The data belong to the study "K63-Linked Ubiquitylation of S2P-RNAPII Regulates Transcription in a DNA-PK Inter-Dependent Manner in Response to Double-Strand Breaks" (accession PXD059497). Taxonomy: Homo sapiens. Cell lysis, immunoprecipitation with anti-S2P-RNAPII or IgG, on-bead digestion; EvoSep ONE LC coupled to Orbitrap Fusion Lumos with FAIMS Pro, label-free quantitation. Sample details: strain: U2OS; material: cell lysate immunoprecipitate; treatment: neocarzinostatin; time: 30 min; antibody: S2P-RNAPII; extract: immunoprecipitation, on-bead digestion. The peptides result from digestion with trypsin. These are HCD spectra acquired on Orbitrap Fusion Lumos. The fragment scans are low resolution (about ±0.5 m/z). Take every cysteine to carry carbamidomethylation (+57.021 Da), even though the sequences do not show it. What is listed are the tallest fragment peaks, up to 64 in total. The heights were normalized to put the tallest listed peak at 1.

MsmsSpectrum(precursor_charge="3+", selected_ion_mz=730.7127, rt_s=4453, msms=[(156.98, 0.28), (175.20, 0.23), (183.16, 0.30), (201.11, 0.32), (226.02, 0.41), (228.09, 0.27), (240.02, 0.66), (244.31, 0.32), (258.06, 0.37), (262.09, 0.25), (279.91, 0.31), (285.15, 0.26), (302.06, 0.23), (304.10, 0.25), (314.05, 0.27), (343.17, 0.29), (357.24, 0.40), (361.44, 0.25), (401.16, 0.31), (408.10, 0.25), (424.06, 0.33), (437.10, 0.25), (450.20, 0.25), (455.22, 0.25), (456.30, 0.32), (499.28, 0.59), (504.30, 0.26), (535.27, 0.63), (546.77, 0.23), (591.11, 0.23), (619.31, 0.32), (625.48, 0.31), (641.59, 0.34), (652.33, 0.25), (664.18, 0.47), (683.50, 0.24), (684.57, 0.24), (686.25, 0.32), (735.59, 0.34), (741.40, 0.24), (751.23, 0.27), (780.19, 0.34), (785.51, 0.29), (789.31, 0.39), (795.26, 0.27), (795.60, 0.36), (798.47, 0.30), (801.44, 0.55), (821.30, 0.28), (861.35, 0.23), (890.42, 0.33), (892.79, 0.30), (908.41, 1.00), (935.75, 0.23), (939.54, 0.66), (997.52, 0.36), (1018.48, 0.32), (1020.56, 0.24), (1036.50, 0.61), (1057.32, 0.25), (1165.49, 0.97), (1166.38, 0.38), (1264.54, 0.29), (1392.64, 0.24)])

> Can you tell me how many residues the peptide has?
It contains 18 residues.

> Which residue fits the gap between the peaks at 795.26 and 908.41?
Observed 113.15, residue mass 113.08, matched to leucine or isoleucine (L/I).

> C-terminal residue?
It is arginine (R).

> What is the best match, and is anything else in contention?
KENLLAEKVEQLMEWSSR [secure, 99%]

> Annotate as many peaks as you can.
262.09 is y2 | 535.27 is y4 | 664.18 is y5 | 795.26 is y6 | 908.41 is y7 | 1036.50 is y8 | 1165.49 is y9 | 1264.54 is y10 | 1392.64 is y11 | 258.06 is b2 | 798.47 is b7 | 652.33 is b6-NH3 | 504.30 is b9-H2O++ | 175.20 is y1 or y3++ | 1166.38 is y9 iso1

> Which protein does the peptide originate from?
Dolichyl-diphosphooligosaccharide--protein glycosyltransferase subunit TUSC3 (TUSC3, Q13454), residues 45 to 62.

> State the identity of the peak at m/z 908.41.
m/z 908.41 is y7: the last 7 residues (LMEWSSR), charge 1+.

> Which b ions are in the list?
b2 and b7.

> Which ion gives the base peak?
The peak at m/z 908.41 comes from y7, that is, the last 7 residues (LMEWSSR), charge 1+.